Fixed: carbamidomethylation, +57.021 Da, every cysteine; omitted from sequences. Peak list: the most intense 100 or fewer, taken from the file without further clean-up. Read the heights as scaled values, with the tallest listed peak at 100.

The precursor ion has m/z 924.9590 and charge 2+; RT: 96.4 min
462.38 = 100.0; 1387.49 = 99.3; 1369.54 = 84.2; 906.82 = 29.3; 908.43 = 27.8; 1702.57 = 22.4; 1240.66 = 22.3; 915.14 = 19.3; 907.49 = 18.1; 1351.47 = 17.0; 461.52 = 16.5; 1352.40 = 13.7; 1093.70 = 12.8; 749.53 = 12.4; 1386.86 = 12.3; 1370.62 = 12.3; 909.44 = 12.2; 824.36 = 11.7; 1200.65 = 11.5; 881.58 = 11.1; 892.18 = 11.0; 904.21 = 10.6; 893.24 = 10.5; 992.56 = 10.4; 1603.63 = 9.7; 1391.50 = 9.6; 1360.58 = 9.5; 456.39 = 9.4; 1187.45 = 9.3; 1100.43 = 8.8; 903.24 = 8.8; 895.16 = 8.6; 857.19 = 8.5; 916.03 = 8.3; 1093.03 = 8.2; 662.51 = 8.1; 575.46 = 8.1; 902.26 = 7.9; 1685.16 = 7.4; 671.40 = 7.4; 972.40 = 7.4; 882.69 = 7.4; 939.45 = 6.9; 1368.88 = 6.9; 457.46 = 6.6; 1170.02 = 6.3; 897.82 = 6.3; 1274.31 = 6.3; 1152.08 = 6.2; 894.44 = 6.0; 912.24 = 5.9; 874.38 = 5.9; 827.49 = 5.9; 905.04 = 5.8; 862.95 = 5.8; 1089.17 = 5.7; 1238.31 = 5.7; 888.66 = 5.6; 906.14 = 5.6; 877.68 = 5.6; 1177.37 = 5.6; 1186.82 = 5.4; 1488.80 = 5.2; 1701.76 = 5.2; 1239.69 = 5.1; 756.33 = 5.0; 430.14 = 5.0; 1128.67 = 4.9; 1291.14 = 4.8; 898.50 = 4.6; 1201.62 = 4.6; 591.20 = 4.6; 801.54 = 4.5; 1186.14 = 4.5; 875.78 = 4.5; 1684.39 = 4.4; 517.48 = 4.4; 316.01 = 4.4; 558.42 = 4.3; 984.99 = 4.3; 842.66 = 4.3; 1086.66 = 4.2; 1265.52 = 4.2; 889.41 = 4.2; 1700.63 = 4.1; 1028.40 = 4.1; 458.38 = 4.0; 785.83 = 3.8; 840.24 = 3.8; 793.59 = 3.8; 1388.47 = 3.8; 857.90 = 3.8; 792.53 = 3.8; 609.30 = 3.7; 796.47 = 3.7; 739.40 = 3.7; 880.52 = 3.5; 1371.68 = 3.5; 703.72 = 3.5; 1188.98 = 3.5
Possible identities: {"NMDTFFTDQSSIPLVK[Label:13C(6)]": "99%"}
Mods: a heavy SILAC label on K16; Chemical formula: C76[13C]6H127N19O27S; Monoisotopic mass: 1847.9071 Da; Protein: Nucleoporin NUP159 (NUP159, P40477); Position in protein: 1234-1249; Protein's organism: Saccharomyces cerevisiae; Neutral mass: 1847.903 Da; Order not fixed by the main ion series: N1-M2, T4-F5, P13-K16
Peak annotations: 462.38 y4; 558.42 y5-17; 575.46 y5; 591.20 b5-18; 609.30 b5; 662.51 y6; 739.40 b6-17; 749.53 y7; 756.33 b6; 840.24 b7-17; 857.19 b7; 877.68 y8; 972.40 b8; 992.56 y9; 1093.70 y10; 1100.43 b9; 1187.45 b10; 1240.66 y11; 1369.54 b12-18; 1370.62 b12-18+i; 1387.49 b12; 1388.47 b12+i; 1488.80 y13; 1603.63 y14

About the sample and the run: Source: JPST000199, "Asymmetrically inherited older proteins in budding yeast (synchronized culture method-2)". Source species: Saccharomyces cerevisiae. The sample: run type: fraction series; material: daughter cells; time: one synchronized cell cycle from virgin G1 cells; fraction: 2. Digest: trypsin. The mass spectrometer used for acquisition was LTQ Orbitrap. Fragment tolerance: 0.5 m/z.